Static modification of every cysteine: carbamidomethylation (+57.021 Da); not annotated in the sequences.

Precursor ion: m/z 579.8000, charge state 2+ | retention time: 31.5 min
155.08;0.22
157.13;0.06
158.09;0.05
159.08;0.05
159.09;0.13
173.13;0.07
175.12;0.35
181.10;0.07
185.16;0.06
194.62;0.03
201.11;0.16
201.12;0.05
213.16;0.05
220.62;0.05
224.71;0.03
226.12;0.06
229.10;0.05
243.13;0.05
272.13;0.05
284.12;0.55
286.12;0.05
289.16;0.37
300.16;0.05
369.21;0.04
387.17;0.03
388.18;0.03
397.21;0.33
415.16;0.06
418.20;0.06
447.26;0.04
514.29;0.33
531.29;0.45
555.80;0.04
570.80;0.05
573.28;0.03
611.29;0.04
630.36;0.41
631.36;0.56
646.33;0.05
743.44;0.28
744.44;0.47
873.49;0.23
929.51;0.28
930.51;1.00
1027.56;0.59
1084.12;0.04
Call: MPGELVLENR via the M+1 peak
Probability correct: 85%
Alternatives: n/a
Modified residues: none | Theoretical neutral mass: 1156.5910 Da | Bonds covered: 8 of 9 | Protein match: La-related protein 4 (LARP4, Q71RC2) | Position in protein: 494-503 | Taxon: Homo sapiens | Measured neutral mass: 1157.585 Da (M+1 peak)
Matched peaks: y1-NH3 158.09 | y1 175.12 | a2 201.11 | b2 229.10 | y2-NH3 272.13 | PGE internal 284.12 | b3 286.12 | y2 289.16 | GEL internal 300.16 | a4 387.17 | PGEL internal 397.21 | b4 415.16 | y3 418.20 | y4 531.29 | precursor-NH3^2+ 570.80 | y5 630.36 | y5 isotope 631.36 | y6 743.44 | y6 isotope 744.44 | y8 929.51 | y8 isotope 930.51

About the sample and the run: The sample was prepared from Homo sapiens. The protein sample was treated with trypsin for digestion. Ions fragmented via HCD.